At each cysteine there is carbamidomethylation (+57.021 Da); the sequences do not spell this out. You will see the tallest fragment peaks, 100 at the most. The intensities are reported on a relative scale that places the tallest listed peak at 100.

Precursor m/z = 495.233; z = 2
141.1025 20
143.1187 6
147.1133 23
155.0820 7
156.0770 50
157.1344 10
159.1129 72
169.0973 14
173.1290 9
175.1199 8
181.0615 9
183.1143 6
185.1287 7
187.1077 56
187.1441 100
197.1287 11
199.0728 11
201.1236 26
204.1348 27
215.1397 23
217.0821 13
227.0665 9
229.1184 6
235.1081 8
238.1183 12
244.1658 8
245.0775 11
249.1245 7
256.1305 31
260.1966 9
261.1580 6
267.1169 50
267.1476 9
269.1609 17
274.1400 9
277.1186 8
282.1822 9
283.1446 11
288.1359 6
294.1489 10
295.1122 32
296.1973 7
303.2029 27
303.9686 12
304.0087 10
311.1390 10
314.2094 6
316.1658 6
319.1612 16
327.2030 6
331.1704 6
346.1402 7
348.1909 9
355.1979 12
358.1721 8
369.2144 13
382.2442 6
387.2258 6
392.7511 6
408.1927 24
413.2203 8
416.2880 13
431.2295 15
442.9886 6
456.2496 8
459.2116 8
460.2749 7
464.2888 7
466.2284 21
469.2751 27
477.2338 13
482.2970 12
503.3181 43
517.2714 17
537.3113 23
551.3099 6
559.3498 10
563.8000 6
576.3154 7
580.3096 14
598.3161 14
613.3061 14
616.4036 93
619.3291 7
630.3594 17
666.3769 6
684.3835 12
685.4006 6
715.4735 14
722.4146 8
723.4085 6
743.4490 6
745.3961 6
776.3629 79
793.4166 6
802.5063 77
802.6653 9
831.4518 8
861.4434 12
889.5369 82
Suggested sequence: EDFESLLH
Confidence: 90%
Mods: none
Chemical formula: C44H64N10O16
Explained intensity: 10%
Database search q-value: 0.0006
Protein: SLC3A2 protein (SLC3A2, Q08DL0)
Position in protein: 229-236
Peptide ends: one end was not made by the enzyme
Annotated peaks: y1 (156.0770), a2 (217.0821), b2-H2O (227.0665), b2 (245.0775), y2 (269.1609), y3 (382.2442), y4 (469.2751), y5-H2O (580.3096), y5 (598.3161), y6 (745.3961)

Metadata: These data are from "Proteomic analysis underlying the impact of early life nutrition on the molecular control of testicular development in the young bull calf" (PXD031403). organism=Bos taurus. Experimental condition: material: testes parenchyma. enzyme=trypsin. Data were collected with HCD fragmentation on Q Exactive.